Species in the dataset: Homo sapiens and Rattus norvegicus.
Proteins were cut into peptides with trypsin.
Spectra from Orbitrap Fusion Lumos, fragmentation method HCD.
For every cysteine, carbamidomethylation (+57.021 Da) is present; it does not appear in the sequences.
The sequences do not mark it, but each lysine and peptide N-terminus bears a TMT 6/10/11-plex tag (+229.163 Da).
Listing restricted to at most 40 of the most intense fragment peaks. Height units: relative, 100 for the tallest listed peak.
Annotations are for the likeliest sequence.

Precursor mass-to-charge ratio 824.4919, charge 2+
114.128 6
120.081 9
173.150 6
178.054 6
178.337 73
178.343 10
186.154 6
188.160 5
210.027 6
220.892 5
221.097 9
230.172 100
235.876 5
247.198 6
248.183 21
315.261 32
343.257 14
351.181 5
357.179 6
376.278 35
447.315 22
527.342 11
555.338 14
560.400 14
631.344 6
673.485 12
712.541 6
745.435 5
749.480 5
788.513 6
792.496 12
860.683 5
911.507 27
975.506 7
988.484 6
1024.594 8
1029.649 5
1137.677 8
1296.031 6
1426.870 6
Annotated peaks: 376.278 -> y1, 447.315 -> y2, 560.400 -> y3, 673.485 -> y4, 788.513 -> y5, 1029.649 -> y7, 343.257 -> b1, 975.506 -> b6, 555.338 -> b3-CH4SO, 911.507 -> b6-CH4SO, 1024.594 -> b7-CH4SO, 1137.677 -> b8-CH4SO, 315.261 -> a1, 792.496 -> precursor-CH4SO^2+, 357.179 -> internal-LQD, 230.172 -> tag ion
Top candidate: IM(+15.99)ELQDILAK
ID confidence: firm, 99%
Molecular formula: C68[13C]8H132N14[15N]2O21S; Calculated mass: 1646.9683 Da; Precursor mass error: +0.6 ppm; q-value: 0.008; Protein match: Protein kinase C-binding protein NELL2 (NELL2, Q99435); Protein positions: 241-250; Protein's organism: Homo sapiens; Observed mass: 1646.969 Da